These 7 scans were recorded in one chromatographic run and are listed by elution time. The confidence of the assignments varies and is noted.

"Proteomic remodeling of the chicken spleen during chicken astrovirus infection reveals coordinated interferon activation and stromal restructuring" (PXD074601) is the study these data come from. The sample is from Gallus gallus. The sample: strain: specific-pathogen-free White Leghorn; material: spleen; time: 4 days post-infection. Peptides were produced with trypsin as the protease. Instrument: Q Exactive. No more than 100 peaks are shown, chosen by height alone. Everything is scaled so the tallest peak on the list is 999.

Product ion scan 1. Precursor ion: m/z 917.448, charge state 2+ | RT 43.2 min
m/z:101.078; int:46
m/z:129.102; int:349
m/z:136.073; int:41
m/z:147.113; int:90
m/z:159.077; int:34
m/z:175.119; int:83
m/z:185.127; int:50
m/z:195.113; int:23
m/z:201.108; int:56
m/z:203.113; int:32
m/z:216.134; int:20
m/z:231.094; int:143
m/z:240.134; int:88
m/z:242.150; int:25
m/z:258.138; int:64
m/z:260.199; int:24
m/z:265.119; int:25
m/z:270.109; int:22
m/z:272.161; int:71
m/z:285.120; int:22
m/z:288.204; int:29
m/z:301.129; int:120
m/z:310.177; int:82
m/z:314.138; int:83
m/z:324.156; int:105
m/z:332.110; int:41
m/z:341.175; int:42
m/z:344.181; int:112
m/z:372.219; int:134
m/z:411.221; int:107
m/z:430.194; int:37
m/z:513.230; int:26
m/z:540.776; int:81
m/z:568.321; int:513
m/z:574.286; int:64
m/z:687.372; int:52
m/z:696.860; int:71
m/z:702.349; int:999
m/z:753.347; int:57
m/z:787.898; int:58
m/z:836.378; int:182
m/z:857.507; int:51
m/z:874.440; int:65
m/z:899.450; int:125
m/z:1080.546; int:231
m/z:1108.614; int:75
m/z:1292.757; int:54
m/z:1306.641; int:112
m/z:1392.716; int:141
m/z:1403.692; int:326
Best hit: GTAAEPPEPGTAADPAQPR selected as M+1 [fairly confident]
Calculated monoisotopic mass: 1831.8701 Da; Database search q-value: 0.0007
Assignments: [(175.119, "y1"), (568.321, "y5"), (1080.546, "y11"), (540.776, "y11(2+)"), (1306.641, "y13"), (1403.692, "y14"), (702.349, "y14(2+)"), (159.077, "b2"), (430.194, "b5"), (753.347, "b8"), (195.113, "int PP"), (324.156, "int EPP"), (513.230, "int PGTAAD")]

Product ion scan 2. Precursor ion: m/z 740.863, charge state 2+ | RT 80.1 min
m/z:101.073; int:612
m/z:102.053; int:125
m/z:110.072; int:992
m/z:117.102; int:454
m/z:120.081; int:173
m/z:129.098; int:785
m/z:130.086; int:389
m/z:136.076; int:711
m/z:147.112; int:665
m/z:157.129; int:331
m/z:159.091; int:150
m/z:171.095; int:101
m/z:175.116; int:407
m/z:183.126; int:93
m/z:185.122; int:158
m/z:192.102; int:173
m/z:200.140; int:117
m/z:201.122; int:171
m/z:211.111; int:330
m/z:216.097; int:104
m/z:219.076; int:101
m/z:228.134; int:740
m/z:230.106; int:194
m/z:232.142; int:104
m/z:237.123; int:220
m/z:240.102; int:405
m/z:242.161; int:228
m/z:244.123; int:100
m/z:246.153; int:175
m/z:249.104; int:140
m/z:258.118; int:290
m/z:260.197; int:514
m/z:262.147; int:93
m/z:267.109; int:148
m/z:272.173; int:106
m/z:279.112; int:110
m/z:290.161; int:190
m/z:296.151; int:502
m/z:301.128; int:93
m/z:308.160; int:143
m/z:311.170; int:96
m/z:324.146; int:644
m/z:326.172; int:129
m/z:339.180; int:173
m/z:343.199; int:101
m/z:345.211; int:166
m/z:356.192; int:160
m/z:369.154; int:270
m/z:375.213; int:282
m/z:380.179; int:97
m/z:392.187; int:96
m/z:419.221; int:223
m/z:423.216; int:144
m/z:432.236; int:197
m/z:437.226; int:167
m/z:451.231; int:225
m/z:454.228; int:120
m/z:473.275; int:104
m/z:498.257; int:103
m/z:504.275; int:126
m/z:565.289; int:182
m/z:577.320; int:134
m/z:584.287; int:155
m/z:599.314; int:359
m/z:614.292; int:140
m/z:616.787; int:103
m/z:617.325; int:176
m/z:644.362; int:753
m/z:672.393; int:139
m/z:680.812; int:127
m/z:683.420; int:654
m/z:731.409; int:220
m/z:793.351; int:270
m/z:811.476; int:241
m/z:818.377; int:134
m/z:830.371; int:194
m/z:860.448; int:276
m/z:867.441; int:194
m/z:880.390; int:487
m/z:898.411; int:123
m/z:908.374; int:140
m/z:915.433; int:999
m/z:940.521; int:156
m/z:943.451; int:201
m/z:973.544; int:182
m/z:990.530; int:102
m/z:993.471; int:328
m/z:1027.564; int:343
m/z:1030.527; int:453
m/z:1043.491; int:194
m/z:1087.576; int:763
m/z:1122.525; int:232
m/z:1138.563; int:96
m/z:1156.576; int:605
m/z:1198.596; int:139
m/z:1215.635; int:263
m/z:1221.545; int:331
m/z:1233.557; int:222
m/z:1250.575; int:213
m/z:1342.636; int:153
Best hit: VQQELSC(+45.99)PGTLEK selected as M+3 [fairly confident]
Calculated monoisotopic mass: 1476.6953 Da; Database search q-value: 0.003
Assignments: [(147.112, "y1"), (644.362, "y6"), (793.351, "y7"), (880.390, "y8"), (993.471, "y9"), (1122.525, "y10"), (1250.575, "y11"), (228.134, "b2"), (356.192, "b3"), (130.086, "y1-NH3"), (1233.557, "y11-NH3"), (616.787, "y11-H2O(2+)"), (680.812, "y12-H2O(2+)"), (211.111, "b2-NH3"), (200.140, "a2")]

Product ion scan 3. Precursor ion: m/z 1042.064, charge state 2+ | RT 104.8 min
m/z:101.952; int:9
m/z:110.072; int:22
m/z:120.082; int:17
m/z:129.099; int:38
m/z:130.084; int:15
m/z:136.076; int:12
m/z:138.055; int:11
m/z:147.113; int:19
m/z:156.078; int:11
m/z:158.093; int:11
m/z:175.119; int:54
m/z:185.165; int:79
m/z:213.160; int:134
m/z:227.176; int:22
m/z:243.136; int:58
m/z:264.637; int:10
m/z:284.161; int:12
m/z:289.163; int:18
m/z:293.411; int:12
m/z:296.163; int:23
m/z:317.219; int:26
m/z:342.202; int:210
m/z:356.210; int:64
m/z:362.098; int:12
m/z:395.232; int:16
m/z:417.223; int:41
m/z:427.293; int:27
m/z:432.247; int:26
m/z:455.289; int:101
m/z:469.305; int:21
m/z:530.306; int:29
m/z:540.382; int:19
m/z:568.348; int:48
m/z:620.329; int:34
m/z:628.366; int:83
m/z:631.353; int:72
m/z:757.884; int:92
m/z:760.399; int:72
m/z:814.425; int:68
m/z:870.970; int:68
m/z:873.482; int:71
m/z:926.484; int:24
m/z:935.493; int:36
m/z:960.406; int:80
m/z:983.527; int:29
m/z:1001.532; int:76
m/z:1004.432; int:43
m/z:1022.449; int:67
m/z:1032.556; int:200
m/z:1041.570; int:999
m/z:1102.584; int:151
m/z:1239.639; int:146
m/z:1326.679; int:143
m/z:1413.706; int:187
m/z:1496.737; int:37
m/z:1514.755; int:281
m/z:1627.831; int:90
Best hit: VLELLTSSHTQLETLQNR selected as M+1 [confident]
Calculated monoisotopic mass: 2081.1117 Da; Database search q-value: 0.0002
Assignments: [(175.119, "y1"), (289.163, "y2"), (417.223, "y3"), (530.306, "y4"), (631.353, "y5"), (760.399, "y6"), (873.482, "y7"), (1001.532, "y8"), (1102.584, "y9"), (1239.639, "y10"), (620.329, "y10(2+)"), (1326.679, "y11"), (1413.706, "y12"), (1514.755, "y13"), (757.884, "y13(2+)"), (1627.831, "y14"), (814.425, "y14(2+)"), (870.970, "y15(2+)"), (935.493, "y16(2+)"), (213.160, "b2"), (342.202, "b3"), (455.289, "b4"), (158.093, "y1-NH3"), (983.527, "y8-H2O"), (1496.737, "y13-H2O"), (926.484, "y16-H2O(2+)"), (185.165, "a2"), (427.293, "a4"), (1032.556, "parent-H2O(2+)"), (1041.570, "parent(2+)"), (227.176, "int LL"), (243.136, "int LE"), (469.305, "int LELL"), (110.072, "Imm-H")]

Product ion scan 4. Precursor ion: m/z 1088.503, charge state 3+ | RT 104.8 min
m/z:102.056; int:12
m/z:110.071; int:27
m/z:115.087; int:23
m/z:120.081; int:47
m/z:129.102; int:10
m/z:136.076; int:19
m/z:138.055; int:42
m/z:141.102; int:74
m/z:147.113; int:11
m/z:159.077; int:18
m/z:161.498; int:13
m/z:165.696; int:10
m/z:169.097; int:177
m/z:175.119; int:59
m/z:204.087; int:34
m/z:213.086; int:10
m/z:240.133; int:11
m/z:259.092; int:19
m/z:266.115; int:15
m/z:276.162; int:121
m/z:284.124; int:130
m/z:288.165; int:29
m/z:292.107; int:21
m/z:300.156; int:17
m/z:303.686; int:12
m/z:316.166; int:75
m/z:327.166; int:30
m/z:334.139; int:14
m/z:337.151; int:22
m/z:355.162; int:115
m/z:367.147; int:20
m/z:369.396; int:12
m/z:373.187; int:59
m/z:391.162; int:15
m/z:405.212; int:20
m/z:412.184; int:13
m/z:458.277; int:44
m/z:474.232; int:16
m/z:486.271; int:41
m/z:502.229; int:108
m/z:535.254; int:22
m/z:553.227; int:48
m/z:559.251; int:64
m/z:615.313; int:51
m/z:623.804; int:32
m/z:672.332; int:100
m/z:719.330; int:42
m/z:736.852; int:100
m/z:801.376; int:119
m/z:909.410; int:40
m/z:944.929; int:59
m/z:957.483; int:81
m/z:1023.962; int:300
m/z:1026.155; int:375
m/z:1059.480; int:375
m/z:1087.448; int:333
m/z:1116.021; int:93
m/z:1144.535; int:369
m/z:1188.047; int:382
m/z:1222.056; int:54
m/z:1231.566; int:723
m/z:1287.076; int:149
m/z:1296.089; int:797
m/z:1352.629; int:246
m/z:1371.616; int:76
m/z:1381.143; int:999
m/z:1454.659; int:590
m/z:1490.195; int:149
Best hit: ADPAFGLESSGIAGTASEEPERIEEGGAEETR selected as M+1 [confident]
Calculated monoisotopic mass: 3261.4909 Da; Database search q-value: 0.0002
Assignments: [(175.119, "y1"), (405.212, "y3"), (719.330, "y7"), (623.804, "y11(2+)"), (736.852, "y13(2+)"), (909.410, "y16(2+)"), (944.929, "y17(2+)"), (1023.962, "y19(2+)"), (1059.480, "y20(2+)"), (1116.021, "y21(2+)"), (1144.535, "y22(2+)"), (1188.047, "y23(2+)"), (1231.566, "y24(2+)"), (1296.089, "y25(2+)"), (1352.629, "y26(2+)"), (1381.143, "y27(2+)"), (1490.195, "y29(2+)"), (1026.155, "y30(3+)"), (284.124, "b3"), (355.162, "b4"), (502.229, "b5"), (559.251, "b6"), (672.332, "b7"), (801.376, "b8"), (1287.076, "y25-H2O(2+)"), (266.115, "b3-H2O"), (337.151, "b4-H2O"), (159.077, "a2"), (327.166, "a4"), (474.232, "a5"), (141.102, "int PA-CO"), (169.097, "int PA"), (213.086, "int DP"), (259.092, "int EE"), (300.156, "int GLE"), (316.166, "int PAF"), (373.187, "int PAFG"), (486.271, "int PAFGL"), (615.313, "int PAFGLE"), (102.056, "Imm-E"), (120.081, "Imm-F")]

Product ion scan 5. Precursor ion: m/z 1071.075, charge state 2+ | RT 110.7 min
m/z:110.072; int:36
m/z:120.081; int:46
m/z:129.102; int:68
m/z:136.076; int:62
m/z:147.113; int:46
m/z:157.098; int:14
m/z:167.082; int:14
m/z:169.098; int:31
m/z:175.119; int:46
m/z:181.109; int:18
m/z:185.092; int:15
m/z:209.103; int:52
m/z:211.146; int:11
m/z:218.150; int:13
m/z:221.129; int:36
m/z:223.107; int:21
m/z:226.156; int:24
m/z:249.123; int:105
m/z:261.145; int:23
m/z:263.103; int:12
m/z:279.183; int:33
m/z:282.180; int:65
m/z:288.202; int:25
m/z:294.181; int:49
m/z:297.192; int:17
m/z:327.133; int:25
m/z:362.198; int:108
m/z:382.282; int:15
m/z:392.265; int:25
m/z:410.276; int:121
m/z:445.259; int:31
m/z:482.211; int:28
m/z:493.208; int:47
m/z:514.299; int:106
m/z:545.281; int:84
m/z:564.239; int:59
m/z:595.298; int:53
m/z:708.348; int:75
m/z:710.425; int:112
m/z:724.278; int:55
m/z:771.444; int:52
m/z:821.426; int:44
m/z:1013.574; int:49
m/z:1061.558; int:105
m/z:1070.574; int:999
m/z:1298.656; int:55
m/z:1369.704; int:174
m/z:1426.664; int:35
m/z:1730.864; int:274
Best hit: KPALPYTPGSDVAGVIEGVGGR selected as M+1 [fairly confident]
Calculated monoisotopic mass: 2139.1324 Da; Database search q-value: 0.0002
Assignments: [(175.119, "y1"), (445.259, "y5"), (1013.574, "y11"), (1369.704, "y15"), (1730.864, "y18"), (226.156, "b2"), (297.192, "b3"), (410.276, "b4"), (771.444, "b7"), (279.183, "b3-H2O"), (392.265, "b4-H2O"), (382.282, "a4"), (1061.558, "parent-H2O(2+)"), (1070.574, "parent(2+)"), (282.180, "int PAL"), (136.076, "Imm-Y")]

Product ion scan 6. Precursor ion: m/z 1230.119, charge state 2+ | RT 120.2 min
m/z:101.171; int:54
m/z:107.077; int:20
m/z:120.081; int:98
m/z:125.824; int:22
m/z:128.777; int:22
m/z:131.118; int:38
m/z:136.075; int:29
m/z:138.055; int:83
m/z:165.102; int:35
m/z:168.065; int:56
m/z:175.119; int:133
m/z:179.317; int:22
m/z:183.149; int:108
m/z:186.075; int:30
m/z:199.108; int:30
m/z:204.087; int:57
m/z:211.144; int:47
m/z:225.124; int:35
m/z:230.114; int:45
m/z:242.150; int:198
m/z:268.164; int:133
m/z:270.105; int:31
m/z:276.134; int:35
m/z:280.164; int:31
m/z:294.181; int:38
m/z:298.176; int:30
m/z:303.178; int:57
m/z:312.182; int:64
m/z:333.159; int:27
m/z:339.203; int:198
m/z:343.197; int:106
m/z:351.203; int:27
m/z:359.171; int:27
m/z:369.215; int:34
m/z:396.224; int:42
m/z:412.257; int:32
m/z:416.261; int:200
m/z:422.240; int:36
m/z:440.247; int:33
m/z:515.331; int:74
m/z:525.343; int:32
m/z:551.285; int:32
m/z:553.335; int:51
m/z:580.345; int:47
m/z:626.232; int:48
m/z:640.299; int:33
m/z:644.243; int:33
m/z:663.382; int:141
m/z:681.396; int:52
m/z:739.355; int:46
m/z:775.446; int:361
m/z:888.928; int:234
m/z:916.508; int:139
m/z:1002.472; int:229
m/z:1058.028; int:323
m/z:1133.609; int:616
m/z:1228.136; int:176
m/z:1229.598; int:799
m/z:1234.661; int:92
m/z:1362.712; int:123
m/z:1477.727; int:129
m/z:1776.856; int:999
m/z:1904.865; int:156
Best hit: LQTPIGAPSDDQTPFNPYVLQR selected as M+2 [fairly confident]
Calculated monoisotopic mass: 2456.2336 Da; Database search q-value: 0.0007
Assignments: [(175.119, "y1"), (303.178, "y2"), (416.261, "y3"), (515.331, "y4"), (775.446, "y6"), (1133.609, "y9"), (1234.661, "y10"), (1362.712, "y11"), (1776.856, "y15"), (888.928, "y15(2+)"), (1058.028, "y19(2+)"), (242.150, "b2"), (343.197, "b3"), (440.247, "b4"), (553.335, "b5"), (681.396, "b7"), (225.124, "b2-NH3"), (422.240, "b4-H2O"), (663.382, "b7-H2O"), (412.257, "a4"), (525.343, "a5"), (183.149, "int PI-CO"), (199.108, "int TP"), (211.144, "int PI"), (230.114, "int QT"), (268.164, "int PIG"), (339.203, "int PIGA"), (359.171, "int PFN"), (369.215, "int TPIG"), (120.081, "Imm-F"), (136.075, "Imm-Y")]

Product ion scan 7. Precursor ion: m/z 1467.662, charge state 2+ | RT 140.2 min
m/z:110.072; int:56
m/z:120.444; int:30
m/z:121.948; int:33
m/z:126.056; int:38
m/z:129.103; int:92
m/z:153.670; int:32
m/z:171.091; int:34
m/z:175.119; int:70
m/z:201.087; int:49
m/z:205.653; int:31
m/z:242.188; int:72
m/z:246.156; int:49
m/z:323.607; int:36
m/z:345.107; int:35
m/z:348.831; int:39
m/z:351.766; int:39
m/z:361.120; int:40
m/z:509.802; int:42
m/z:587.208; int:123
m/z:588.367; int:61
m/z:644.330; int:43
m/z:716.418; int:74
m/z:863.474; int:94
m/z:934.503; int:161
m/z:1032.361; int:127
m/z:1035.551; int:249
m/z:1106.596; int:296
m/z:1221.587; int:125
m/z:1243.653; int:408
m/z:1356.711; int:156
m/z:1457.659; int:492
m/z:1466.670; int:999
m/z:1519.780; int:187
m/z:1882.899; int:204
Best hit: EMDNDMTNVTFDYLHATAFQGTALAR selected as M+2 [tentative] / EMDN(+0.98)DMTNVTFDYLHATAFQGTALAR selected as M+1 [doubtful] / EMDNDMTN(+0.98)VTFDYLHATAFQGTALAR selected as M+1 [doubtful]
Assignments, taking the likeliest candidate: [(175.119, "y1"), (246.156, "y2"), (863.474, "y8"), (934.503, "y9"), (1035.551, "y10"), (1106.596, "y11"), (1243.653, "y12"), (1457.659, "parent-H2O(2+)"), (1466.670, "parent(2+)"), (345.107, "int DND"), (361.120, "int MDN"), (110.072, "Imm-H")]